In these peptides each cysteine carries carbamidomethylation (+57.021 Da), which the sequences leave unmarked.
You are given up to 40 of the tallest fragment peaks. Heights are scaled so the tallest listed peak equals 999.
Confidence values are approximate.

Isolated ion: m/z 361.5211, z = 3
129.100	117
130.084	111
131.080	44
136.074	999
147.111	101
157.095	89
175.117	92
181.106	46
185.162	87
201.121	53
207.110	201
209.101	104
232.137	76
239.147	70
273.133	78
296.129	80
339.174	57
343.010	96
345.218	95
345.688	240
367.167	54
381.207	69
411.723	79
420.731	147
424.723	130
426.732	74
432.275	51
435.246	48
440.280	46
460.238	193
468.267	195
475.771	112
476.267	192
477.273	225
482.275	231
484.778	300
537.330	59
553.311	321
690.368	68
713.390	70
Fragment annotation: y1 +R (175.117); y2 +G (232.137); y3 +L (345.218); y4 +H (482.275); y5 +A (553.311); y6 +H (690.368); y6 2+ (345.688); y7 2+ +A (381.207); y8 2+ +S (424.723); y9 2+ +A (460.238); a2 (207.110); AH-CO internal (181.106); AH internal (209.101); SAH internal (296.129); ASAH internal (367.167); immonium Y (136.074)
Peptide candidates:
1) YASAHAHLGR	99%
Backbone bonds with an ion: 9 of 9
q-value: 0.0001

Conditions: The sample was prepared from Arabidopsis thaliana. Digestion of the proteins employed trypsin. The spectra come from Orbitrap Exploris 480, and fragmentation was by HCD.